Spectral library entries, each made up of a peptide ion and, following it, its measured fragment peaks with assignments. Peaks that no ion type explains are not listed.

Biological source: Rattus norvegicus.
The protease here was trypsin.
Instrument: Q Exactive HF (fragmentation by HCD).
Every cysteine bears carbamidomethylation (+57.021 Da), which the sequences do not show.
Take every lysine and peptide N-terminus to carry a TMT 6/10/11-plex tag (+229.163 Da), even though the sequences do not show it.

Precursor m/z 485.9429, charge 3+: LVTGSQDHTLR
101.072;24.0 [immonium Q]
110.072;100.0 [immonium H]
112.087;10.4 [immonium R-NH3]
158.093;8.7 [y1-NH3]
175.119;58.4 [y1]
230.171;63.3 [intact tag]
254.653;9.5 [y4-H2O^2+]
263.659;24.4 [y4^2+]
288.203;17.4 [y2]
315.259;6.7 [a1]
321.174;7.7 [y5^2+]
343.255;31.6 [b1]
376.688;8.7 [y6-NH3^2+]
389.251;36.7 [y3]
428.719;6.7 [y7^2+]
442.324;41.2 [b2]
479.940;24.4 [prec-H2O^3+]
480.267;30.9 [prec-NH3^3+]
525.361;5.7 [b3-H2O]
526.310;45.0 [y4]
543.371;20.7 [b3]
600.394;42.8 [b4]
641.339;40.1 [y5]
669.418;12.6 [b5-H2O]
687.426;22.1 [b5]
752.373;9.2 [y6-NH3]
769.393;10.2 [y6]
815.489;8.3 [b6]
856.431;7.7 [y7]
913.454;8.2 [y8]
930.513;21.6 [b7]
1014.490;7.1 [y9]
Probability correct: 0.99